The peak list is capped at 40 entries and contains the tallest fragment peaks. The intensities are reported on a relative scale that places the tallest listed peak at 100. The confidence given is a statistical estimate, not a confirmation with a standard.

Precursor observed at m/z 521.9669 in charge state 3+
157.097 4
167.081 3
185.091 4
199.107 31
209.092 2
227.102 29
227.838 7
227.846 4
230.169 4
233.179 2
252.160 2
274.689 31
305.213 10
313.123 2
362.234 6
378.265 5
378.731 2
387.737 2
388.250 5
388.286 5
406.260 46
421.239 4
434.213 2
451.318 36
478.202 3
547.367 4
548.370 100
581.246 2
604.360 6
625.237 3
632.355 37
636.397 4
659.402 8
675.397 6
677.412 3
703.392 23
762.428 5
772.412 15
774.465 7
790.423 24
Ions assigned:
| m/z | ion |
|---|---|
| 157.097 | SP-28 internal |
| 167.081 | SP-18 internal |
| 185.091 | SP internal |
| 199.107 | PE-28 internal |
| 209.092 | PE-18 internal |
| 227.102 | PE internal |
| 274.689 | y2^2+ |
| 305.213 | cleaved tag |
| 378.265 | a1 |
| 378.731 | y4-18^2+ |
| 387.737 | y4^2+ |
| 406.260 | b1 |
| 451.318 | y1 |
| 548.370 | y2 |
| 604.360 | a3 |
| 632.355 | b3 |
| 659.402 | y3-18 |
| 675.397 | a4 |
| 677.412 | y3 |
| 703.392 | b4 |
| 762.428 | a5 |
| 772.412 | b5-18 |
| 774.465 | y4 |
| 790.423 | b5 |
Match: [TMTpro]-TPEASPEPK[TMTpro] [0.99]
Formula: C57[13C]14H116N12[15N]4O22 | Precursor mass error: -0.8 ppm | Cleavages seen: 7 of 8 | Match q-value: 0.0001 | Source protein: 26S proteasome non-ATPase regulatory subunit 1 (PSMD1, Q99460) | Organism: Homo sapiens

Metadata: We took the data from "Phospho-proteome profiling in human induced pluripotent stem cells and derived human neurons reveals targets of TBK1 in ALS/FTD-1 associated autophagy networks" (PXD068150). The sample under study is from Homo sapiens. Sample details: method: TMTpro 18-plex, Orbitrap HCD MS2. Proteins were proteolysed with trypsin. Fragmentation by HCD.